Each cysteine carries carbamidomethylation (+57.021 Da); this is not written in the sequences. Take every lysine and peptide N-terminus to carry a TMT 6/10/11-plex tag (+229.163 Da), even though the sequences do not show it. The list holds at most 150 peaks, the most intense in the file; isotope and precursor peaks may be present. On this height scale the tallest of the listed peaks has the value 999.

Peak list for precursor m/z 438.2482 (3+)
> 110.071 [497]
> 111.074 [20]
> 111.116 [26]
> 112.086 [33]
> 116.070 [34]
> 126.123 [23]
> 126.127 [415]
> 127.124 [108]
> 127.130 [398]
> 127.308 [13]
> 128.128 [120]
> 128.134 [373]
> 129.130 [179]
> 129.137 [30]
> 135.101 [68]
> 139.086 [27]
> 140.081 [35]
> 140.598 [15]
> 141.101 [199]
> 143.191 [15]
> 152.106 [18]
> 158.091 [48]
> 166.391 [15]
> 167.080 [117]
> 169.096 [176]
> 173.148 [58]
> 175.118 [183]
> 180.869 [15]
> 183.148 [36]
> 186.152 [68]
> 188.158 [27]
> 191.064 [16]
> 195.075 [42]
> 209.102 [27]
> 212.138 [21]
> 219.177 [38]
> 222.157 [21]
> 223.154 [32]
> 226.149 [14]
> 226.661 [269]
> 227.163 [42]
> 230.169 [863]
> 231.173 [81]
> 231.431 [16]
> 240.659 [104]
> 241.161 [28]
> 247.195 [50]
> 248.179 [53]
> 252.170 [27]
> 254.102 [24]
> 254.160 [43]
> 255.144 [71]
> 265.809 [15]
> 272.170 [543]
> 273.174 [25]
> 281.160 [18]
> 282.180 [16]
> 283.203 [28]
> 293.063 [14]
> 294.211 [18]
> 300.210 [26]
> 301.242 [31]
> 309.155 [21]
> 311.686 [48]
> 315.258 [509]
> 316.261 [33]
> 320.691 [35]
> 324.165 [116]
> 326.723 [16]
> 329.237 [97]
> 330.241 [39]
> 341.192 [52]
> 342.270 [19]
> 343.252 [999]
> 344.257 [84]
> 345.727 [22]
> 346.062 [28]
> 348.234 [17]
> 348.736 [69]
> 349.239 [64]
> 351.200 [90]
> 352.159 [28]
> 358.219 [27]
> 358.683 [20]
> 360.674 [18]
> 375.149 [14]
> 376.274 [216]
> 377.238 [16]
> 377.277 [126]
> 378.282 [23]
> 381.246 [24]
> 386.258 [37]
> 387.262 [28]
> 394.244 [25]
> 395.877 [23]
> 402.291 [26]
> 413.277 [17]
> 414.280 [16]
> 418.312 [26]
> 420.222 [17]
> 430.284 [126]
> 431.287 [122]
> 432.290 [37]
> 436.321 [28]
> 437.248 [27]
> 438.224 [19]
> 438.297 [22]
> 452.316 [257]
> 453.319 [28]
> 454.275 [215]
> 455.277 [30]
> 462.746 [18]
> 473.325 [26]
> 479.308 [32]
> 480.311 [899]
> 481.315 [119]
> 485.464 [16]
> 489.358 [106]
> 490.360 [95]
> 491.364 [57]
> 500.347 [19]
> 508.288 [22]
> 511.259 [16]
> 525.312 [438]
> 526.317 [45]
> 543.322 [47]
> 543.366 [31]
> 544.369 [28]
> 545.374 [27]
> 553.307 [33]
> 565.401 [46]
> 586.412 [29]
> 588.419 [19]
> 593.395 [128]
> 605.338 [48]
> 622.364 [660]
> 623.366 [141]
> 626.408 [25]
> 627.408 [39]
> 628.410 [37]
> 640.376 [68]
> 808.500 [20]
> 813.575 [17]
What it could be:
1) IHLPALS(+79.97)PR: high
Modifications: phosphorylation on S7
Calculated monoisotopic mass: 1311.7267 Da
Mass error: -3.0 ppm
Intensity explained: 71%
Taxon: Homo sapiens
Observed mass: 1311.723 Da
Order not shown by the fragments: L6-S7
Identified fragments: 110.07 -> imm(H), 111.07 -> imm(H) isotope, 112.09 -> imm(R-17), 126.12 -> reporter, 126.13 -> reporter, 127.12 -> reporter, 127.13 -> reporter, 128.13 -> reporter, 128.13 -> reporter, 129.13 -> reporter, 129.14 -> reporter, 141.10 -> internal-PA-28, 158.09 -> y1-17, 169.10 -> internal-PA, 175.12 -> y1, 230.17 -> cleaved tag, 231.17 -> cleaved tag isotope, 240.66 -> b2(2+), 241.16 -> b2(2+) isotope, 254.16 -> y2-18, 255.14 -> y2-17, 272.17 -> y2, 273.17 -> y2 isotope, 282.18 -> internal-LPA, 311.69 -> y6-98(2+), 315.26 -> a1, 316.26 -> a1 isotope, 324.17 -> y8(3+), 341.19 -> y3-98, 343.25 -> b1, 344.26 -> b1 isotope, 345.73 -> b4(2+), 352.16 -> y6-17(2+), 360.67 -> y6(2+), 381.25 -> b5(2+), 452.32 -> a2, 453.32 -> a2 isotope, 454.28 -> y4-98, 455.28 -> y4-98 isotope, 480.31 -> b2, 481.32 -> b2 isotope, 525.31 -> y5-98, 526.32 -> y5-98 isotope, 565.40 -> a3, 593.40 -> b3, 622.36 -> y6-98, 623.37 -> y6-98 isotope

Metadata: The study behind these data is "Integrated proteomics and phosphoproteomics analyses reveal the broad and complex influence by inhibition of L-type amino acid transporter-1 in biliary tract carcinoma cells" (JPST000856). Organism of origin: Homo sapiens. Sample details: strain: HuCCT1; material: biliary tract cancer cells; extract: IMAC phosphopeptide enrichment. Protein cleavage by trypsin. The experiment used Q Exactive as its mass spectrometer.